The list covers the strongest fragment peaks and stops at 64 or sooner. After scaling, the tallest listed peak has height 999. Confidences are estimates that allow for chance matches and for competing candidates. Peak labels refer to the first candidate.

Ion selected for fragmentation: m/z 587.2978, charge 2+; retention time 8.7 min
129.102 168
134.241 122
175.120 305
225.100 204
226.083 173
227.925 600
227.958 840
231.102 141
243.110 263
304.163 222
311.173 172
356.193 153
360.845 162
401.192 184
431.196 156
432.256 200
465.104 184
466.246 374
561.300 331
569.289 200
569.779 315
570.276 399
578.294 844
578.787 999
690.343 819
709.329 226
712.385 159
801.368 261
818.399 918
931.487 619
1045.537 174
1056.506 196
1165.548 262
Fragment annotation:
mz,ion
578.787,precursor-NH3++
818.399,y6
578.294,precursor-H2O++
690.343,y5
931.487,y7
466.246,y7++
561.300,y4
175.120,y1
243.110,b2
801.368,y6-NH3
304.163,y2
225.100,b2-H2O
432.256,y3
401.192,y6-NH3++
1045.537,y8
226.083,b2-NH3
356.193,b3
First choice: QNLQEEKER
Probability: 99%
Modifications: none | Bond coverage: 8 of 8 | Measured neutral mass: 1172.581 Da | Stretches of unproven order: none

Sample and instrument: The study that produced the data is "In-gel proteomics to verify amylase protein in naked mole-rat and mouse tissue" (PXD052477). Species in the dataset: Mus musculus and Heterocephalus glaber. Sample conditions: extract: in-gel tryptic digest. Protease used: trypsin. Run on Orbitrap Exploris 480, fragmented with HCD.